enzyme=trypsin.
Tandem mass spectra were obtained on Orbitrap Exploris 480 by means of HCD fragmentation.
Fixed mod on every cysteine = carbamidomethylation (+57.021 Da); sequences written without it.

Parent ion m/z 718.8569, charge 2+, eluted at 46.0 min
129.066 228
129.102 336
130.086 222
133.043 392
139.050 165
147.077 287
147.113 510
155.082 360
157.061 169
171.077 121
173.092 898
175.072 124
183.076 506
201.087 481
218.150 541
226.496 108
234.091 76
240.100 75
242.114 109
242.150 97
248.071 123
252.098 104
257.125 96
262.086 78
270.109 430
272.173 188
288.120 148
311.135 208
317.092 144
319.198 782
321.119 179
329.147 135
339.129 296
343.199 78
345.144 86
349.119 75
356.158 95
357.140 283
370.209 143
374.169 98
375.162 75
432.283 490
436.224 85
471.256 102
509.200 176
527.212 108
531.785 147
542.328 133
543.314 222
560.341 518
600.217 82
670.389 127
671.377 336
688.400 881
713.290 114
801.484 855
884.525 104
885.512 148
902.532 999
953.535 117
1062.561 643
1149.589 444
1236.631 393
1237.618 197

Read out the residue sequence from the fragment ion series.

Since the precursor at m/z 718.8569 has charge 2+, its neutral mass is 1435.699 Da.

y series (read from the C-terminus; start 19.018, water plus a proton):
y1 147.113: +128.095 = K
y2 218.150: +71.037 = A
y3 319.198: +101.048 = T
y4 432.283: +113.085 = L/I
y5 560.341: +128.058 = Q
y6 688.400: +128.059 = Q
y7 801.484: +113.084 = L/I
y8 902.532: +101.048 = T
y9 1062.561: +160.029 = C(+57.02)
y10 1149.589: +87.028 = S
y11 1236.631: +87.042 = S
What is left from the last y ion to MH+: 200.08 = possibly A + E (order not shown)

b series (read from the N-terminus; start 1.007, a proton):
b2 201.087: +200.080 = possibly A + E (order not shown)
b3 288.120: +87.033 = S

So far the sequence reads <gap 200.080>SSCTLQQLTAK, with masses in place of the unread parts. Read L as L or I.

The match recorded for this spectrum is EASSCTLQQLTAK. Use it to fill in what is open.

The gap of 200.080 is EA, calculated 200.080.
Calculated mass 1435.698 Da; observed 1435.699 Da.

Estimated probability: 99%
Fragment assignments: 129.102 y1-H2O; 130.086 y1-NH3; 133.043 immonium C(cam); 147.077 SS-CO internal; 147.113 y1; 157.061 SS-H2O internal; 173.092 a2; 175.072 SS internal; 183.076 b2-H2O; 201.087 b2; 218.150 y2; 234.091 CT-CO internal; 242.150 LQ internal; 248.071 SC internal; 257.125 QQ internal; 262.086 CT internal; 270.109 b3-H2O; 288.120 b3; 319.198 y3; 343.199 TLQ internal; 349.119 SCT internal; 357.140 b4-H2O; 370.209 LQQ internal; 432.283 y4; 471.256 TLQQ internal; 531.785 y9(2+); 542.328 y5-H2O; 543.314 y5-NH3; 560.341 y5; 670.389 y6-H2O; 671.377 y6-NH3; 688.400 y6; 801.484 y7; 884.525 y8-H2O; 885.512 y8-NH3; 902.532 y8; 1062.561 y9; 1149.589 y10; 1236.631 y11